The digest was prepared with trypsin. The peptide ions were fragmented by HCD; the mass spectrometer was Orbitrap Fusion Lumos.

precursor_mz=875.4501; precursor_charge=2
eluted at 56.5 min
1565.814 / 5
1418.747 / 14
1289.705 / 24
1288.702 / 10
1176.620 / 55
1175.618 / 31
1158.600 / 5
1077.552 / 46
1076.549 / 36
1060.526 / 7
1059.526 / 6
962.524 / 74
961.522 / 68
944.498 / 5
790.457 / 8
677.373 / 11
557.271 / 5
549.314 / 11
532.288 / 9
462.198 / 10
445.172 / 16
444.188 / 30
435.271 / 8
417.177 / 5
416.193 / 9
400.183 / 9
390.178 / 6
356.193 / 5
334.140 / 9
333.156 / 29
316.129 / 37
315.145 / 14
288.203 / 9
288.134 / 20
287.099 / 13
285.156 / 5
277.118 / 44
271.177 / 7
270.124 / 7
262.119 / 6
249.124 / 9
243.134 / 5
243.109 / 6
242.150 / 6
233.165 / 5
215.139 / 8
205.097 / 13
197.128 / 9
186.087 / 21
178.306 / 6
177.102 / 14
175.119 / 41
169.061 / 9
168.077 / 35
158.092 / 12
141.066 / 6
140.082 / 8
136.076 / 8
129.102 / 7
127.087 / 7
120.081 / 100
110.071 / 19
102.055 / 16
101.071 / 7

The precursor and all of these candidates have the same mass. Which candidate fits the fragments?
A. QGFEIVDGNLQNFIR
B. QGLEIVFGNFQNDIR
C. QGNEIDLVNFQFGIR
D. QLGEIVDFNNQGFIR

A, that is, QGFEIVDGNLQNFIR.

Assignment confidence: 0.99
What each peak is: a1 (101.07) | immonium E (102.06) | immonium F (120.08) | a2 (158.09) | b2-H2O (168.08) | b2-NH3 (169.06) | y1 (175.12) | GF-CO internal (177.10) | b2 (186.09) | GF internal (205.10) | EI-CO internal (215.14) | LQ internal (242.15) | QN internal (243.11) | EI internal (243.13) | FE-CO internal (249.12) | NF internal (262.12) | y2-NH3 (271.18) | FE internal (277.12) | GNL internal (285.16) | DGN internal (287.10) | y2 (288.20) | b3-H2O (315.15) | b3-NH3 (316.13) | b3 (333.16) | GFE internal (334.14) | NLQ internal (356.19) | QNF internal (390.18) | DGNL internal (400.18) | y3 (435.27) | b4-H2O (444.19) | b4-NH3 (445.17) | b4 (462.20) | y4-NH3 (532.29) | y4 (549.31) | b5-H2O (557.27) | y5 (677.37) | y6 (790.46) | y8-NH3 (944.50) | y8 (961.52) | y8 iso1 (962.52) | y9-NH3 (1059.53) | y9-NH3 iso1 (1060.53) | y9 (1076.55) | y9 iso1 (1077.55) | y10-NH3 (1158.60) | y10 (1175.62) | y11 (1288.70)